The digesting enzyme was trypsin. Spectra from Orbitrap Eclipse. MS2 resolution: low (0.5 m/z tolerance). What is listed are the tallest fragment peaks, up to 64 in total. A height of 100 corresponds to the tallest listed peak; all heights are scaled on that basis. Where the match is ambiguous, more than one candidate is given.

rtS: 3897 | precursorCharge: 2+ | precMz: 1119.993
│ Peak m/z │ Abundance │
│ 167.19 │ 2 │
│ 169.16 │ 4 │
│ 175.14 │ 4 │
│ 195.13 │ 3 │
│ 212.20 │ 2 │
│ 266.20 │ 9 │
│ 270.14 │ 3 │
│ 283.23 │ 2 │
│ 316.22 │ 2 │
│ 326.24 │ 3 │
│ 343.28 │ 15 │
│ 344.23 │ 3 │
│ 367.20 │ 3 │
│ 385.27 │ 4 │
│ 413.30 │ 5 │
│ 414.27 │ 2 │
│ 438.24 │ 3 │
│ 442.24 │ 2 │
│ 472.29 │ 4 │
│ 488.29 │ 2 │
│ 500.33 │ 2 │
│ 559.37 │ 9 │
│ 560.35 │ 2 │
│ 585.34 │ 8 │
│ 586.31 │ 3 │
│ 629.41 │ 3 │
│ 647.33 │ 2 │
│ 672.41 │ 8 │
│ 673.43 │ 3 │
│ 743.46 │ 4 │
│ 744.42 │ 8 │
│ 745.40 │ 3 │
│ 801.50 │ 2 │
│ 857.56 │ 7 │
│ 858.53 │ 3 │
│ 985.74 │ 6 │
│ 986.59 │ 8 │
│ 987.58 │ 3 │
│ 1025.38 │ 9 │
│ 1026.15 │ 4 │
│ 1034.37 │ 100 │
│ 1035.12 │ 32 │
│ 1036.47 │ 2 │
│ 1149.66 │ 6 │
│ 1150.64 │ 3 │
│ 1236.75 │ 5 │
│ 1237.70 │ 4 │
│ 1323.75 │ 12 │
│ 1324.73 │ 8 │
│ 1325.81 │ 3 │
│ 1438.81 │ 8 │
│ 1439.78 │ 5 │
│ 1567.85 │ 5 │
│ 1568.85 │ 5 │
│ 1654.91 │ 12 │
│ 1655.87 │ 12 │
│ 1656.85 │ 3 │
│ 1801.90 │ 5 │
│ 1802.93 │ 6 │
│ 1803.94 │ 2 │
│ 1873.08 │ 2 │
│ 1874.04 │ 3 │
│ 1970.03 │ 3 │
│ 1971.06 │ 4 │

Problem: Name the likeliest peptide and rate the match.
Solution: GDPPAFSEDSSYENALSEPAR, probability 99%

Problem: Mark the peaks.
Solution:
- y(1), 175.14
- y(3), 343.28
- y(4), 472.29
- y(5), 559.37
- y(7), 743.46
- y(8), 857.56
- y(9), 986.59
- y(10), 1149.66
- y(11), 1236.75
- y(12), 1323.75
- y(13), 1438.81
- y(15), 1654.91
- y(16), 1801.90
- y(18), 1970.03
- y(18)++, 985.74
- y(19)++, 1034.37
- b(3), 270.14
- b(4), 367.20
- b(5), 438.24
- b(6), 585.34
- b(8), 801.50
- y(3)-NH3, 326.24
- y(19)-H2O++, 1025.38
- b(7) or y(6), 672.41
- y(5) isotope, 560.35
- b(6) isotope, 586.31
- y(8) isotope, 858.53
- y(9) isotope, 987.58
- y(10) isotope, 1150.64
- y(11) isotope, 1237.70
- y(12) isotope, 1324.73
- y(13) isotope, 1439.78
- y(15) isotope, 1655.87
- y(16) isotope, 1802.93
- y(18) isotope, 1971.06

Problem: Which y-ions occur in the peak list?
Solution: y1, y3, y4, y5, y7, y8, y9, y10, y11, y12, y13, y15, y16, y18 and y19.

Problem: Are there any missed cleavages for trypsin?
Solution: Missed sites: 0.

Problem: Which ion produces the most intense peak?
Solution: The peak at m/z 1034.37 is assigned to y(19)++, which represents the last 19 residues (PPAFSEDSSYENALSEPAR), charge 2+.